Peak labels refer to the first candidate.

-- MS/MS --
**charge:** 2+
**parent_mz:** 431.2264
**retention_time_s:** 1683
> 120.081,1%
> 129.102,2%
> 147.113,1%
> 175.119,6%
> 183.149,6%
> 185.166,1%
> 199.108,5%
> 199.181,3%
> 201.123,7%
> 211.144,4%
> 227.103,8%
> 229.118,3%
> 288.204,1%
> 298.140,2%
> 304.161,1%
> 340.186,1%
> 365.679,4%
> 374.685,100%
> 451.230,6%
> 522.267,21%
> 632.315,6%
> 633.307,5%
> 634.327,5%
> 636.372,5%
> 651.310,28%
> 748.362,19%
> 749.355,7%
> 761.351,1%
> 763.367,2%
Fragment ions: 175.119 y1; 304.161 y2; 451.230 y3; 522.267 y4; 651.310 y5; 748.362 y6; 374.685 y6++; 211.144 b2; 340.186 b3; 365.679 y6-H2O++; 183.149 a2; 199.108 PE-CO internal; 227.103 PE internal; 298.140 PEA internal; 120.081 Imm-F
Leading candidate: LPEAFER (0.99)
Precursor mass error: -1.1 ppm | Intensity explained: 81% | Cleavages seen: 6 of 6 | Order not fixed by the main ion series: none

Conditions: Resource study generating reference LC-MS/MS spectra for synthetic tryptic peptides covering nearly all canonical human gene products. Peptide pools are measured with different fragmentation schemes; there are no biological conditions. Sample conditions: run type: standard. The technique used to fragment the peptides was HCD. These are synthetic peptides, not a digest.